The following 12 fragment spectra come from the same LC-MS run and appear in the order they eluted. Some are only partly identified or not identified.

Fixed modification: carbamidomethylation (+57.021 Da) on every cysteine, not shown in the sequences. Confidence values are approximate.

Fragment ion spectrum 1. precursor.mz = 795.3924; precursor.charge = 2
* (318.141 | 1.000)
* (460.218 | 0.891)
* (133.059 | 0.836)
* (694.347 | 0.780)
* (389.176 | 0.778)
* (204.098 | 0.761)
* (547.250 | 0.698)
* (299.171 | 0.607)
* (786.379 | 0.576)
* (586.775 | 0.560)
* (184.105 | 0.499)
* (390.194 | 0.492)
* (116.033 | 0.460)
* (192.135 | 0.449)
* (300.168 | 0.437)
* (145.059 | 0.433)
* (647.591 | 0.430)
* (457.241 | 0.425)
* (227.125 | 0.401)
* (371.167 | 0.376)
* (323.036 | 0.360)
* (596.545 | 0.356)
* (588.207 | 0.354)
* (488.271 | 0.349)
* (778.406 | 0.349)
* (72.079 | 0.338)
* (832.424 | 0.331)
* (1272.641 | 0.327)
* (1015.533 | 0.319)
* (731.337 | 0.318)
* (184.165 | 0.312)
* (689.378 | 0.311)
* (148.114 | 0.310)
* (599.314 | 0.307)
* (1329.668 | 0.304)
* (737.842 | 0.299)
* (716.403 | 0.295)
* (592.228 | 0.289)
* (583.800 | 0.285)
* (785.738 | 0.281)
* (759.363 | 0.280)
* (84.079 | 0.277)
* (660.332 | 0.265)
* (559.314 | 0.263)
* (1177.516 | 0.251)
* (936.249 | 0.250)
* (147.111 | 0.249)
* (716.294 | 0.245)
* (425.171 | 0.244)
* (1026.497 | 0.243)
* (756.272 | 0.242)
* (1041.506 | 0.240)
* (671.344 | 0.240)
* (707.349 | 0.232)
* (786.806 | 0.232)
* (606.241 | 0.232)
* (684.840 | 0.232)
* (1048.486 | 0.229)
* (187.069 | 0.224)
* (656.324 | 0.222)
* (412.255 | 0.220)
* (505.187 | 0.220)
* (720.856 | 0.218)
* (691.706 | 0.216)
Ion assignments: {"y(1)": 133.059, "y(2)": 204.098, "y(4)": 318.141, "y(5)": 389.176, "y(6)": 460.218, "y(7)": 547.250, "y(8)": 660.332, "y(10)": 832.424, "b(13)": 1272.641, "b(14)": 1329.668, "y(1)-NH3": 116.033, "y(2)-NH3": 187.069, "b(10)-NH3": 1026.497, "b(14)-H2O++": 656.324, "b(15)-H2O++": 684.840, "b(16)-NH3++": 720.856, "precursor-H2O++": 786.379}
Best candidate: DKLDSAQTAISAAGGAN
How sure: very high
Bond coverage: 9 of 16

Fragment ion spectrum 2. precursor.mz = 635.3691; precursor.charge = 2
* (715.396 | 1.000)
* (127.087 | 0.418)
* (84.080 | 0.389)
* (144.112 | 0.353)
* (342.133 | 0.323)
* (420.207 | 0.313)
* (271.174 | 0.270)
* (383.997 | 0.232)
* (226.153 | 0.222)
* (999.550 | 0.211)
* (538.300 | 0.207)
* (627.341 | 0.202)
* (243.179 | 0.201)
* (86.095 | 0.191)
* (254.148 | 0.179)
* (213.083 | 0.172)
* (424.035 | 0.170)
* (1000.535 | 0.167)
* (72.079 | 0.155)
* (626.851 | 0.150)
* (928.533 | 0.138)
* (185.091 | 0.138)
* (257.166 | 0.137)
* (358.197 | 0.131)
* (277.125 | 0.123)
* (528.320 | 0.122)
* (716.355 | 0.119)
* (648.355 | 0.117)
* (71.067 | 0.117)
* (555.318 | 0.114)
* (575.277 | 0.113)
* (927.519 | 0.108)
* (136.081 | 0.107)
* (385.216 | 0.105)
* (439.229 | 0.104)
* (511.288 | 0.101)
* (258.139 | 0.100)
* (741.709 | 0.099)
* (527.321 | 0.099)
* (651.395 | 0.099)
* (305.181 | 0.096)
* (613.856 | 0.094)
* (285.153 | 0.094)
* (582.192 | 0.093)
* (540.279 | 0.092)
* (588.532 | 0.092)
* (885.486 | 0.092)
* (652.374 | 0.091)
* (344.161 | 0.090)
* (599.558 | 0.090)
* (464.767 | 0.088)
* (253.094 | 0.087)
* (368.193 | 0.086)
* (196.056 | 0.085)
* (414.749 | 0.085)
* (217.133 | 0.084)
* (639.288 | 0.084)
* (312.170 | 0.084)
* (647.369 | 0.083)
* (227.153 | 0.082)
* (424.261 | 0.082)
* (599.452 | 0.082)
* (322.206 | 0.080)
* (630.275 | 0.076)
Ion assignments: {"y(3)": 305.181, "y(4)": 420.207, "y(7)": 715.396, "y(7)++": 358.197, "y(8)++": 414.749, "y(9)": 885.486, "y(10)": 999.550, "b(2)": 271.174, "b(3)": 385.216, "b(5)": 555.318, "b(6)": 652.374, "b(2)-NH3": 254.148, "b(3)-NH3": 368.193, "b(5)-NH3": 538.300, "a(1)": 144.112, "a(2)": 243.179, "precursor-NH3++": 626.851, "int NGI": 285.153, "V immonium": 72.079, "K-NH3 immonium": 84.080, "L/I immonium": 86.095}
Best candidate: K[Carbamyl]VNGIPVVDGTK
How sure: moderate
Other possibilities: [Carbamyl]-KVNGIPVVDGTK (very low)

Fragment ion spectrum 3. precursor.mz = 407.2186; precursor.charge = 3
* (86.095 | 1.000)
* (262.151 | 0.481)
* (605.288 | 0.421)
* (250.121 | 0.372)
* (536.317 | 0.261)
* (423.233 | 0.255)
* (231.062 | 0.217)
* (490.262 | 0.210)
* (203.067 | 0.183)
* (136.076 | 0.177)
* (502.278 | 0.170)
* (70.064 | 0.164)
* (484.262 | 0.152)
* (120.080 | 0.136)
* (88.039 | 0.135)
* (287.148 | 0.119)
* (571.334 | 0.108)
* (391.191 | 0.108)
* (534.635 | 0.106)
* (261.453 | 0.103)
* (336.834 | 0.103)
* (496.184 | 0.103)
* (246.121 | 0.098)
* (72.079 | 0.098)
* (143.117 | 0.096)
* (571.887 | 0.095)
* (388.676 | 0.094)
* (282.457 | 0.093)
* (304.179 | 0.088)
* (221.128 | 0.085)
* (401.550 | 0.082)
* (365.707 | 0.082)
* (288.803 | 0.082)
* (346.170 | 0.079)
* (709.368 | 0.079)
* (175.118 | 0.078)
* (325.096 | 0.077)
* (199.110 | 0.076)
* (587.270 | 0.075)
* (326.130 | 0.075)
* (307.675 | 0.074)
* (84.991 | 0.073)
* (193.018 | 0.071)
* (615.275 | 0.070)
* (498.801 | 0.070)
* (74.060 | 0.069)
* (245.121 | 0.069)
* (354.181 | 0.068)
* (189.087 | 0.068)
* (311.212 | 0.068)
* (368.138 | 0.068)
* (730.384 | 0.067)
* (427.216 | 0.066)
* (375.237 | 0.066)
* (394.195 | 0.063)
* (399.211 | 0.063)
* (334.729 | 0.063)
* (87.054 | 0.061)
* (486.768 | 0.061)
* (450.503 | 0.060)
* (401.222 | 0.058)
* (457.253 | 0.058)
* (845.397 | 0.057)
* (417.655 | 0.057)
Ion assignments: {"y(1)": 175.118, "y(2)": 262.151, "y(3)": 375.237, "y(4)": 490.262, "y(5)": 605.288, "b(2)": 304.179, "b(3)": 401.222, "b(4)": 502.278, "b(6)": 730.384, "y(2)-NH3": 245.121, "y(5)-H2O": 587.270, "b(2)-NH3": 287.148, "b(4)-H2O": 484.262, "precursor-NH3+++": 401.550, "int DD-CO": 203.067, "int DD": 231.062, "int PTLD": 427.216, "P immonium": 70.064, "T immonium": 74.060, "L/I immonium": 86.095, "D immonium": 88.039, "F immonium": 120.080}
Best candidate: FRPTLDDISR
How sure: very high
Bond coverage: 8 of 9

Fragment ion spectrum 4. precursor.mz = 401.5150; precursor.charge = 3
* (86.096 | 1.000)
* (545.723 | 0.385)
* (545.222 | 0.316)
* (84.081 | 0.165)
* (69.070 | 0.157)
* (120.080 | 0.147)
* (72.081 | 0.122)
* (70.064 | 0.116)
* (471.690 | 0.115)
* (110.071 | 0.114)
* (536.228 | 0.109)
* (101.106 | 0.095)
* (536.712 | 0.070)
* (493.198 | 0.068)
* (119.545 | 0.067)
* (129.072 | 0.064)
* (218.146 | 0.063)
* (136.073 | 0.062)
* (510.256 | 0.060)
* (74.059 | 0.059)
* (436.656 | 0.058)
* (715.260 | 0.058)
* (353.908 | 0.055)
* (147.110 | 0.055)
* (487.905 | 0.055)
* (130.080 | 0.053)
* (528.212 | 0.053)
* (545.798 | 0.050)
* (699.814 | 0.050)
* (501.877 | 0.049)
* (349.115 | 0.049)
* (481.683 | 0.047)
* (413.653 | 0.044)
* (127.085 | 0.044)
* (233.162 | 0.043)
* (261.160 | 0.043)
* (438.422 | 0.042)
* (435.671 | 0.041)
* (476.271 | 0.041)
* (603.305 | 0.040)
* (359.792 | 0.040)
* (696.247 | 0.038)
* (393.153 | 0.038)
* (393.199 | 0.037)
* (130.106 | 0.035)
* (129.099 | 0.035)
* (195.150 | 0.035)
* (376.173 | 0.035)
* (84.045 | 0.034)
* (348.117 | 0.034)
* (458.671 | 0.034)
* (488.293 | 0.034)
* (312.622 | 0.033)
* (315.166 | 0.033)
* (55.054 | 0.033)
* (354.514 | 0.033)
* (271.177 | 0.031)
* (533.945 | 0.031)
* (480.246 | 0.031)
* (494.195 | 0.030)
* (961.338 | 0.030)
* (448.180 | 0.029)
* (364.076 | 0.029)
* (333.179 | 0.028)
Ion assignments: {"y(1)++": 74.059, "y(2)": 218.146, "y(3)": 333.179, "y(8)++": 471.690, "y(9)++": 545.222, "b(2)": 261.160, "y(3)-H2O": 315.166, "y(6)-H2O": 696.247, "y(6)-NH3++": 349.115, "y(9)-H2O++": 536.228, "y(9)-NH3++": 536.712, "a(2)": 233.162, "V immonium": 72.081, "E-H2O immonium": 84.045, "K-NH3 immonium": 84.081, "L/I immonium": 86.096, "K immonium": 101.106, "F immonium": 120.080, "y(9)++ M+1": 545.723}
Best candidate: IFVEDVEDAK with a calcium ion in place of two protons (+37.947 Da); the site is not settled
How sure: high

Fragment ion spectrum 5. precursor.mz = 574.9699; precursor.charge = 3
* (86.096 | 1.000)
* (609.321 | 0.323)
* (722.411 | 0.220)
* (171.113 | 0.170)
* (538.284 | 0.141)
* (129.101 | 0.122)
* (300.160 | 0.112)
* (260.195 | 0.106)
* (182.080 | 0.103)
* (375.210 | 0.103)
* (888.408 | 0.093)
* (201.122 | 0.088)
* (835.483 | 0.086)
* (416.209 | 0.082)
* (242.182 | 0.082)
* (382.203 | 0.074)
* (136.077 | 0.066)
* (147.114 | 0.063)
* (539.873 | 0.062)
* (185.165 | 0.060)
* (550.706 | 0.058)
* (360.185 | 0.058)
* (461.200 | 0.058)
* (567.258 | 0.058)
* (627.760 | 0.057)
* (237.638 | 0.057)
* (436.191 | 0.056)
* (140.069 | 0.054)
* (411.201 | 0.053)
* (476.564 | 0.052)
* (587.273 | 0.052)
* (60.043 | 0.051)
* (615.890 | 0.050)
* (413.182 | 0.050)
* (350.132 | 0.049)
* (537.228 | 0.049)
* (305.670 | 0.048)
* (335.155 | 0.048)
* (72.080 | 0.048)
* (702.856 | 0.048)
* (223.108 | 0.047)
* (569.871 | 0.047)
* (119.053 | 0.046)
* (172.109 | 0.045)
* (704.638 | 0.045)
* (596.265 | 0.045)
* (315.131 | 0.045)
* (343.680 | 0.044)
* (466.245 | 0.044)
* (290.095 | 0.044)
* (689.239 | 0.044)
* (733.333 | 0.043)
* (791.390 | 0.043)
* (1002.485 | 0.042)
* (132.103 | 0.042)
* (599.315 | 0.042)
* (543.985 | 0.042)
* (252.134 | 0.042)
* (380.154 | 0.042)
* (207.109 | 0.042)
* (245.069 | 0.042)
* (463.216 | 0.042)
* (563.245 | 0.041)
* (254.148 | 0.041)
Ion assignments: {"y(1)": 147.114, "y(2)": 260.195, "y(4)": 538.284, "y(5)": 609.321, "y(6)": 722.411, "y(7)": 835.483, "b(2)": 171.113, "b(3)": 300.160, "b(5)": 599.315, "b(6)++": 343.680, "b(8)": 888.408, "y(1)-H2O": 129.101, "b(8)-NH3++": 436.191, "int K[Carbamyl]SSD": 461.200, "V immonium": 72.080, "L/I immonium": 86.096, "Y immonium": 136.077}
Best candidate: VAEQK[Carbamyl]SSDLLAYDLK
How sure: high
Bond coverage: 10 of 14

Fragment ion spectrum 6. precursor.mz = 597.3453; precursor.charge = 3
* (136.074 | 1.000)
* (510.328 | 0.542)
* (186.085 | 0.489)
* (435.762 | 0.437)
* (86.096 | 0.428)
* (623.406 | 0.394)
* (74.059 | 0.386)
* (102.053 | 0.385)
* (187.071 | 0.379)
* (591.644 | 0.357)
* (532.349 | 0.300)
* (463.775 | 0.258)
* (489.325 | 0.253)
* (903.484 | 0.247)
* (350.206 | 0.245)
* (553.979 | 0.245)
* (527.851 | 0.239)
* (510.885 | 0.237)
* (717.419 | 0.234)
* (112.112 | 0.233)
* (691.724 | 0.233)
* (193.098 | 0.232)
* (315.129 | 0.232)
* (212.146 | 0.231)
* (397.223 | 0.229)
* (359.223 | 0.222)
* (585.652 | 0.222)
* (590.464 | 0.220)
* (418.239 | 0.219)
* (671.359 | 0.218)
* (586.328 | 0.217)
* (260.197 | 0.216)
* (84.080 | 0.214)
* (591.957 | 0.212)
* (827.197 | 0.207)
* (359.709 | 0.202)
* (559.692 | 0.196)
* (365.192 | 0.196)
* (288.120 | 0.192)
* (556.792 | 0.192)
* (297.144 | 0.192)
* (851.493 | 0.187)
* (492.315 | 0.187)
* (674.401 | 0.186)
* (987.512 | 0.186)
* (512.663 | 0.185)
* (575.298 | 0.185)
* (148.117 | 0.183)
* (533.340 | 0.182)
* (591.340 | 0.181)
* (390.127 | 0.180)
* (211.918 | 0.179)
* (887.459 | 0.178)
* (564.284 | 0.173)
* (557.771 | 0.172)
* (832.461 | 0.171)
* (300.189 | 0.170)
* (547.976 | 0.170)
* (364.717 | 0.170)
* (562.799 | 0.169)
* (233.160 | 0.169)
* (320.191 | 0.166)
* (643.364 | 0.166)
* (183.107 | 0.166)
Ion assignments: {"y(4)": 532.349, "y(6)": 717.419, "y(6)++": 359.223, "y(8)": 903.484, "b(5)": 510.328, "b(6)": 623.406, "y(6)-H2O++": 350.206, "y(9)-NH3": 987.512, "y(10)-H2O++": 575.298, "b(5)-H2O": 492.315, "precursor-H2O+++": 591.340, "int TGE": 288.120, "int VTV": 300.189, "int EGQ": 315.129, "T immonium": 74.059, "K-NH3 immonium": 84.080, "L/I immonium": 86.096, "E immonium": 102.053, "Y immonium": 136.074}
Best candidate: LPVTVIYTGEGQTKLK[Carbamyl]
How sure: very low

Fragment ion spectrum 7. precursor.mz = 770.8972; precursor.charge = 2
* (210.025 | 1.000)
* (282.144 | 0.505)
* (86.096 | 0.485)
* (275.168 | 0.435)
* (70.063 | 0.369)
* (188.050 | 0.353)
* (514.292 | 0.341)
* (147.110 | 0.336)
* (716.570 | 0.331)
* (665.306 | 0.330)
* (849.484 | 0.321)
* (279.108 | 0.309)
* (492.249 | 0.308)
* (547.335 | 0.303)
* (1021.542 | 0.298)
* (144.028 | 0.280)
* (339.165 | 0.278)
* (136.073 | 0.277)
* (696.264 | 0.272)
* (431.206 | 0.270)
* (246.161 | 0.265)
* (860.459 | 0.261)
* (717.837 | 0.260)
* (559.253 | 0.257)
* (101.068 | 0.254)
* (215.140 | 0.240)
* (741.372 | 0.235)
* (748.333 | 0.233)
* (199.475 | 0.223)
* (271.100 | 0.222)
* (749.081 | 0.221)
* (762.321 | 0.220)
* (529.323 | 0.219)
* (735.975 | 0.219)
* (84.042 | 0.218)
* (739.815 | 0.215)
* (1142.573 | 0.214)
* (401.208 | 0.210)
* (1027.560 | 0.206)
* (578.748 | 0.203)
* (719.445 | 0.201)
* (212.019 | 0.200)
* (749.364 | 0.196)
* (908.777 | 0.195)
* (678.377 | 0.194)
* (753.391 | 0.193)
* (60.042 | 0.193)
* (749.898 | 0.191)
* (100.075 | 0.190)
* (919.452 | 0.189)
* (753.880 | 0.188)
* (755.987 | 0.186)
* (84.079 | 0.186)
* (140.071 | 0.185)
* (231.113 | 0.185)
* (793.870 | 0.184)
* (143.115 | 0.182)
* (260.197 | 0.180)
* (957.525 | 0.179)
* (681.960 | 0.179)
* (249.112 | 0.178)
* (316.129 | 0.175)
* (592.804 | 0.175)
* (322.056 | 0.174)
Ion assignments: {"y(2)": 260.197, "y(5)": 547.335, "y(6)": 678.377, "y(7)": 849.484, "y(9)": 1021.542, "y(10)++": 592.804, "b(3)-H2O": 282.144, "b(4)-H2O": 339.165, "b(6)-H2O": 559.253, "a(2)": 215.140, "L/I immonium": 86.096, "Y immonium": 136.073}
Best candidate: ELGGYGDK[Carbamyl]MSSLLK
How sure: low

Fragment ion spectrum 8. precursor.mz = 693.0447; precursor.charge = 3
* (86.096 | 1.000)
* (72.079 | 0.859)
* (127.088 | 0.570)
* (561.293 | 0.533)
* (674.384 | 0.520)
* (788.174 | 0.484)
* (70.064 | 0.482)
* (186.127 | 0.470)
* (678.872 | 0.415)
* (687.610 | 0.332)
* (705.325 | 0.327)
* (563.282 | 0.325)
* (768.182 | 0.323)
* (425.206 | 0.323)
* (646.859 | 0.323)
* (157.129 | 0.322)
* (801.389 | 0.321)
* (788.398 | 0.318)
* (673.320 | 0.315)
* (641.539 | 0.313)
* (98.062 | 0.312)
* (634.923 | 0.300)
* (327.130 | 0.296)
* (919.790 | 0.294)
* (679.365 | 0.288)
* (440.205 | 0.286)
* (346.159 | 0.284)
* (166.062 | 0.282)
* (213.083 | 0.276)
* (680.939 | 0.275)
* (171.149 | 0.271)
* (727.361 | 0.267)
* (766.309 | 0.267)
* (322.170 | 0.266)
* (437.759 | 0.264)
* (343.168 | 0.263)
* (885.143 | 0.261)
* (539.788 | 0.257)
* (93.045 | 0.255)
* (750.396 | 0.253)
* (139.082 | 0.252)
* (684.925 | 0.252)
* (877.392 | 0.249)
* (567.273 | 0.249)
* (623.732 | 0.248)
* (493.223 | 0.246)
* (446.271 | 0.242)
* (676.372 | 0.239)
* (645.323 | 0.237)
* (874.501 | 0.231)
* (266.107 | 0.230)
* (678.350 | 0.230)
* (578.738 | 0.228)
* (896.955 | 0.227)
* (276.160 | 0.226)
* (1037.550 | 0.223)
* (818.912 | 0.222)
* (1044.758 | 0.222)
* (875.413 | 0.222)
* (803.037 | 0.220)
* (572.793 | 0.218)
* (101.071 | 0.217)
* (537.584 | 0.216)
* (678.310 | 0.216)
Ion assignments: {"y(4)": 446.271, "y(5)": 561.293, "y(6)": 674.384, "y(8)": 874.501, "y(8)++": 437.759, "y(13)++": 678.872, "b(8)": 875.413, "b(3)-NH3": 327.130, "b(4)-NH3": 440.205, "b(7)-NH3": 801.389, "b(14)-NH3++": 750.396, "P immonium": 70.064, "L/I immonium": 86.096, "Q immonium": 101.071}
Best candidate: DGK[Carbamyl]IYTPGLSQSILDGITR
How sure: very low

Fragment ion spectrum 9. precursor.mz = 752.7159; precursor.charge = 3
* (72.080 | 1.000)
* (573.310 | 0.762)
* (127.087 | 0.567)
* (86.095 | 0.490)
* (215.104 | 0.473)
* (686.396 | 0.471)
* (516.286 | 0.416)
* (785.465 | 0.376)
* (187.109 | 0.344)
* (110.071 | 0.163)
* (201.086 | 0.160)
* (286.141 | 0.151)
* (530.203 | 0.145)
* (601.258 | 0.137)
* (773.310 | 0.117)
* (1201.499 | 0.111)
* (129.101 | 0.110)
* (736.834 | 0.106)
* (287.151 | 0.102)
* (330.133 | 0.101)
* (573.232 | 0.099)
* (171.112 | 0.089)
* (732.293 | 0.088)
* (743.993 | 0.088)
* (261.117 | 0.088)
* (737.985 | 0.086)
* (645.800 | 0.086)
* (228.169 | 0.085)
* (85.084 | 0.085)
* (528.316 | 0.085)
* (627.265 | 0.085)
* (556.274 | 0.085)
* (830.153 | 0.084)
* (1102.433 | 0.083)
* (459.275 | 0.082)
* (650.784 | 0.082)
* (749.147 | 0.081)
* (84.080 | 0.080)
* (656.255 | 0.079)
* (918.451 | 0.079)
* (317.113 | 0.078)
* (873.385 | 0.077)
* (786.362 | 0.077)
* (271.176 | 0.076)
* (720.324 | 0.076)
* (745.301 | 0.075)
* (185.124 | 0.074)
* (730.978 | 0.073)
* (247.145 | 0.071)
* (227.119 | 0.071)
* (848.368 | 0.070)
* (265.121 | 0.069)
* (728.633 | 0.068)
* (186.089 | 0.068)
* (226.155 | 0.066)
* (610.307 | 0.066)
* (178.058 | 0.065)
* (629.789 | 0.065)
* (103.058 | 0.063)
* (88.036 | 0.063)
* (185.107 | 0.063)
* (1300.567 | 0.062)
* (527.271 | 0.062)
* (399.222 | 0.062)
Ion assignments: {"y(4)": 459.275, "y(5)": 516.286, "y(6)": 573.310, "y(7)": 686.396, "y(8)": 785.465, "y(10)++": 528.316, "b(2)": 215.104, "b(3)": 286.141, "b(5)": 530.203, "b(7)": 773.310, "b(10)": 1102.433, "b(11)": 1201.499, "b(12)": 1300.567, "y(6)-NH3": 556.274, "a(2)": 187.109, "int VA": 171.112, "int GQ": 186.089, "int AE": 201.086, "int VK[Carbamyl]": 271.176, "V immonium": 72.080, "L/I immonium": 86.095}
Best candidate: DVAEDGWDVDVVK[Carbamyl]VIGGGQVR
How sure: high
Bond coverage: 12 of 20

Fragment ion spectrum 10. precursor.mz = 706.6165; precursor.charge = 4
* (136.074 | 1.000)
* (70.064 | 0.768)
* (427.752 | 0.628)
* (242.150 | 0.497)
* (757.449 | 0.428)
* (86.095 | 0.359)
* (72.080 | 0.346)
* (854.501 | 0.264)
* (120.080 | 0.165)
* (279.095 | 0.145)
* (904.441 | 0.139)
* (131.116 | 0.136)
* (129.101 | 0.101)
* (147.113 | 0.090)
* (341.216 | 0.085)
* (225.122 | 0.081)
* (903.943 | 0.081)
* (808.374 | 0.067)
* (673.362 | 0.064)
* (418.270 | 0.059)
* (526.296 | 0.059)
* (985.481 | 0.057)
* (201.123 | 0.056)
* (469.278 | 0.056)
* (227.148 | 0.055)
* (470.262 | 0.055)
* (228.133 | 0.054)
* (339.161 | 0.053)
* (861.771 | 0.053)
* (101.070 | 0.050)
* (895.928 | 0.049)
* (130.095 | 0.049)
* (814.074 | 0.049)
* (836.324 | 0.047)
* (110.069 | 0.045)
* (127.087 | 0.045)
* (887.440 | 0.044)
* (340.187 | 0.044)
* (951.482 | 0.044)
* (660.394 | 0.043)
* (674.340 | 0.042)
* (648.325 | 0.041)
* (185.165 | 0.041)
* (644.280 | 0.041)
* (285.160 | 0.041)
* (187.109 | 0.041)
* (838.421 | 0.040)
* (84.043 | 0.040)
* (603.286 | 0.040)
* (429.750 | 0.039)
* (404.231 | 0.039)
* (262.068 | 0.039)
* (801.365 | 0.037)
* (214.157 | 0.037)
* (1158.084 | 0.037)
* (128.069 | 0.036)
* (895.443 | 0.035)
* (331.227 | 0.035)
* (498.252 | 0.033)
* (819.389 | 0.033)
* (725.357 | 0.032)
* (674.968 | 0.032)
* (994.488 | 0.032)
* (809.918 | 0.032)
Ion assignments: {"y(1)": 147.113, "y(4)": 418.270, "y(6)": 660.394, "y(7)": 757.449, "y(8)": 854.501, "y(8)++": 427.752, "b(2)": 242.150, "b(3)": 341.216, "b(4)": 469.278, "b(5)": 526.296, "b(6)": 673.362, "b(15)++": 903.943, "b(16)++": 985.481, "y(1)-H2O": 129.101, "y(4)-NH3++": 201.123, "y(12)-NH3++": 725.357, "b(2)-NH3": 225.122, "b(15)-NH3++": 895.443, "a(2)": 214.157, "int QV": 228.133, "int YD": 279.095, "int PEL": 340.187, "int PELSA": 498.252, "P immonium": 70.064, "V immonium": 72.080, "L/I immonium": 86.095, "Q immonium": 101.070, "H immonium": 110.069, "F immonium": 120.080, "Y immonium": 136.074, "b(15)++ M+1": 904.441}
Best candidate: LQVQGFYDVLGHYK[Carbamyl]DYPPELSALK
How sure: very low

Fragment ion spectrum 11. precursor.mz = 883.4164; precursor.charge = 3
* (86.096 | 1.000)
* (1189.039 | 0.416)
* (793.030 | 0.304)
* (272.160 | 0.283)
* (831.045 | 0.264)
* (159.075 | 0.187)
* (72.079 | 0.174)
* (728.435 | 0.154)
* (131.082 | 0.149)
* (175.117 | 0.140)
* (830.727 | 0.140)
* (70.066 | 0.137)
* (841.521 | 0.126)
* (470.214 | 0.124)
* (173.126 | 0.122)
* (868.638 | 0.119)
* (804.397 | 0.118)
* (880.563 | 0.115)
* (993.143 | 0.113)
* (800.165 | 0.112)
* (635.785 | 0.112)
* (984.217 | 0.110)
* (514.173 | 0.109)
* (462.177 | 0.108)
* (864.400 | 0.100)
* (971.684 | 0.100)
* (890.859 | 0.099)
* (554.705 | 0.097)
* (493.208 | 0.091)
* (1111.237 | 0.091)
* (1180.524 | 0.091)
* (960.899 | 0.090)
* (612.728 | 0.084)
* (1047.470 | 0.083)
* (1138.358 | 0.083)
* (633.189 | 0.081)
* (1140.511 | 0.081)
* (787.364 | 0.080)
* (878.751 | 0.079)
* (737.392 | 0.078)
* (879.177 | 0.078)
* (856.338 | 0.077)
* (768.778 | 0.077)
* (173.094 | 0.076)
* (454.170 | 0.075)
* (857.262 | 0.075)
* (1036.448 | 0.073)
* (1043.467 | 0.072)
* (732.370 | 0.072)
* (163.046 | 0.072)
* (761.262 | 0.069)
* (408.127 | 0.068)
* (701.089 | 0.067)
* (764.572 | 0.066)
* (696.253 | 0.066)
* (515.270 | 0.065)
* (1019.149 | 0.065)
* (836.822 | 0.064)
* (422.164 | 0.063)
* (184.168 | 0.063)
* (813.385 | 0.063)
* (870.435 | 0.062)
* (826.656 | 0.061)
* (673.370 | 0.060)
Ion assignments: {"y(1)": 175.117, "y(7)": 728.435, "y(8)": 841.521, "y(14)++": 732.370, "y(19)++": 1047.470, "y(21)++": 1140.511, "y(22)++": 1189.039, "y(22)+++": 793.030, "b(2)": 159.075, "b(3)": 272.160, "y(22)-NH3++": 1180.524, "a(2)": 131.082, "int PDADD": 514.173, "P immonium": 70.066, "V immonium": 72.079, "L/I immonium": 86.096}
Best candidate: SALPDADDVWDADANNVLGVLNGLR + a calcium ion in place of two protons (+37.947 Da) (site open)
How sure: low

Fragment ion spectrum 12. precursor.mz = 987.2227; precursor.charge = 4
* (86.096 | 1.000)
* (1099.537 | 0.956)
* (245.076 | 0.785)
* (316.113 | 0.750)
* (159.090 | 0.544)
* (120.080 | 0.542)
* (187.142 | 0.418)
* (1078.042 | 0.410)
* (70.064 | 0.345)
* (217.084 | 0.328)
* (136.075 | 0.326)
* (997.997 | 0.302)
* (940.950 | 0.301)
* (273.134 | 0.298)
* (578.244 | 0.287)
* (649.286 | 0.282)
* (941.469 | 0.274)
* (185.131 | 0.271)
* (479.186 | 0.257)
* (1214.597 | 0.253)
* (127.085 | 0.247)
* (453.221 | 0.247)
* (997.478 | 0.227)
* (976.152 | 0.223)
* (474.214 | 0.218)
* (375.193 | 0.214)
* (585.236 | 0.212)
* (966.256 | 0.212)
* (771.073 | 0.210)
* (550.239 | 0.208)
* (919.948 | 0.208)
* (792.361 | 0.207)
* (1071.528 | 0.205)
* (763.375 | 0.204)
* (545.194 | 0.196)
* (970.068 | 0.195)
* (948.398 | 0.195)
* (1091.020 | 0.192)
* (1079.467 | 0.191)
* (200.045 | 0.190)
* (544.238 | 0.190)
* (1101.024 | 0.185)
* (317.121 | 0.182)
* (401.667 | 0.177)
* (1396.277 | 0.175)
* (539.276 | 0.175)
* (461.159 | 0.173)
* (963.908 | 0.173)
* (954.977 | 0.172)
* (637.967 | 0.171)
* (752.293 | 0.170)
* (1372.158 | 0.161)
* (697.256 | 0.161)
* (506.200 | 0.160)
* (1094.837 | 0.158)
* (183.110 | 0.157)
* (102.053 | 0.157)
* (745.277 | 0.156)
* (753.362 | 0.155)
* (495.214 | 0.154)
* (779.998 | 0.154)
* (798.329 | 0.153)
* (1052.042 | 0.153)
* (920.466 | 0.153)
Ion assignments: no ion series assigned
Best candidate: none found

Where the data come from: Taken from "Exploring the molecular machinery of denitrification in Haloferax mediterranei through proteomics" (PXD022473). The sample was sourced from Haloferax mediterranei ATCC 33500. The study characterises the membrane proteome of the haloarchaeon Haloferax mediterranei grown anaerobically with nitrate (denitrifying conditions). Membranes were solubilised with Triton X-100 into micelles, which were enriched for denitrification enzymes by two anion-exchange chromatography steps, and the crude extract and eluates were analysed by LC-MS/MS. Recorded for this sample: strain: R-4 (ATCC 33500); material: membrane fraction (detergent micelles); genotype: wild type; treatment: anaerobic with 50 mM nitrate (denitrifying); time: 6 days anaerobic incubation; medium: 20% salt water with 0.5% yeast extract; extract: Triton X-100 solubilised membrane proteins; method: reversed-phase peptide LC, positive ESI QTOF, Auto MS/MS. Proteolytic enzyme: trypsin. Fragmentation by CID.